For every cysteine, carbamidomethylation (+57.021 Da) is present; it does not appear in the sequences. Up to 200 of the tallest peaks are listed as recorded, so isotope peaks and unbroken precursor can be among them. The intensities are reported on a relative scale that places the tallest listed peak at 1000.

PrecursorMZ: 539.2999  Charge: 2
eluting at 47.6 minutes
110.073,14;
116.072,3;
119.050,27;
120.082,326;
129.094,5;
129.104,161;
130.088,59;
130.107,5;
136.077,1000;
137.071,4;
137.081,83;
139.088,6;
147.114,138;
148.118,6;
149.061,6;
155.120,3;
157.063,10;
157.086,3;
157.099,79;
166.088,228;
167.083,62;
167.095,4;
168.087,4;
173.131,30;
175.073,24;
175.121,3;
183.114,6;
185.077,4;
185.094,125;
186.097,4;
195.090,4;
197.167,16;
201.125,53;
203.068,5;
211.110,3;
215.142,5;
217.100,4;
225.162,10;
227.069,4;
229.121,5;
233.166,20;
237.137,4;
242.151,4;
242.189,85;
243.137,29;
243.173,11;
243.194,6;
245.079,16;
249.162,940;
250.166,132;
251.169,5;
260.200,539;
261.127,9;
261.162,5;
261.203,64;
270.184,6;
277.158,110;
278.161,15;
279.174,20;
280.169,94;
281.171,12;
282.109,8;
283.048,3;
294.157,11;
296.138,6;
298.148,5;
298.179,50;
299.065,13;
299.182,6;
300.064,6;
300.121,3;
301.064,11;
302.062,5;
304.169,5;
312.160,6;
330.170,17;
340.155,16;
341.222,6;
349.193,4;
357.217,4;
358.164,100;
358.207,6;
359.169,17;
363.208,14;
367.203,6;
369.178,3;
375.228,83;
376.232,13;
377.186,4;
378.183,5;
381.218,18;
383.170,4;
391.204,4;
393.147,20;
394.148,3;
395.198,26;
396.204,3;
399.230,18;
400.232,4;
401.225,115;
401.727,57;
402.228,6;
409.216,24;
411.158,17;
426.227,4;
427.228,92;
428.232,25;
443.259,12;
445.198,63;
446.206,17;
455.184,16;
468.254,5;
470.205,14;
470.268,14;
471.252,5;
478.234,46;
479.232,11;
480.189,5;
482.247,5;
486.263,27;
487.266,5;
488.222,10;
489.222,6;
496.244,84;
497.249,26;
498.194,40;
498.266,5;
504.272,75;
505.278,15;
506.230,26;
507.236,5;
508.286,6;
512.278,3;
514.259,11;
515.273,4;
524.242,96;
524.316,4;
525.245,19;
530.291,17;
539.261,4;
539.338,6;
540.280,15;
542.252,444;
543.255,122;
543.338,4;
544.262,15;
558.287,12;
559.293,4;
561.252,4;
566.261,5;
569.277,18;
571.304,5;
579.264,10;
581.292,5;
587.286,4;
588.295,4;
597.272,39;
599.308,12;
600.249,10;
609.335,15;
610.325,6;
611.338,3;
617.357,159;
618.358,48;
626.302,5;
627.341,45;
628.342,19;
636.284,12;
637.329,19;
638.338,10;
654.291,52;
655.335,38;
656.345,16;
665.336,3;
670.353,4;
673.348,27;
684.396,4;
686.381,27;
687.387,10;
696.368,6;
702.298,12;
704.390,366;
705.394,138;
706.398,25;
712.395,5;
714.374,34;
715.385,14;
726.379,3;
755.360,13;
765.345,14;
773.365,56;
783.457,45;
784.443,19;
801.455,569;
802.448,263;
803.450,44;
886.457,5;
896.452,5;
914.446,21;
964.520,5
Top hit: LYPSLEDLK
Assignment confidence: confident
Close rivals: none
Theoretical neutral mass: 1076.5754 Da
Mass error: +9.2 ppm
Bonds covered: 7 of 8
Fragment ions: 147.114: y1, 260.200: y2, 375.228: y3, 504.272: y4, 617.357: y5, 704.390: y6, 401.225: y7^2+, 277.158: b2, 129.104: y1-18, 130.088: y1-17, 242.189: y2-18, 243.173: y2-17, 357.217: y3-18, 486.263: y4-18, 686.381: y6-18, 249.162: a2, 530.291: precursor-18^2+, 157.099: PS-28 internal, 167.083: PS-18 internal, 173.131: SL-28 internal, 183.114: SL-18 internal, 185.094: PS internal, 201.125: SL internal, 215.142: LE-28 internal, 227.069: ED-18 internal, 229.121: DL internal, 243.137: LE internal, 245.079: ED internal, 261.127: YP internal, 280.169: PSL-18 internal, 298.179: PSL internal, 312.160: SLE-18 internal, 330.170: SLE internal, 340.155: LED-18 internal, 358.164: LED internal, 445.198: SLED internal, 471.252: LEDL internal, 542.252: PSLED internal, 655.335: PSLEDL internal, 136.077: imm(Y), 130.107: y1-18 13C, 137.081: imm(Y) 13C, 148.118: y1 13C, 168.087: PS-18 internal 13C, 186.097: PS internal 13C, 243.194: y2-18 13C, 250.166: a2 13C, 251.169: a2 13C2, 261.203: y2 13C, 278.161: b2 13C, 281.171: PSL-18 internal 13C, 299.182: PSL internal 13C, 359.169: LED internal 13C, 376.232: y3 13C, 401.727: y7^2+ 13C, 402.228: y7^2+ 13C2, 446.206: SLED internal 13C, 487.266: y4-18 13C, 505.278: y4 13C, 543.255: PSLED internal 13C, 544.262: PSLED internal 13C2, 618.358: y5 13C, 687.387: y6-18 13C, 705.394: y6 13C, 706.398: y6 13C2

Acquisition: The sample was obtained from Homo sapiens. How were the ions fragmented? By HCD.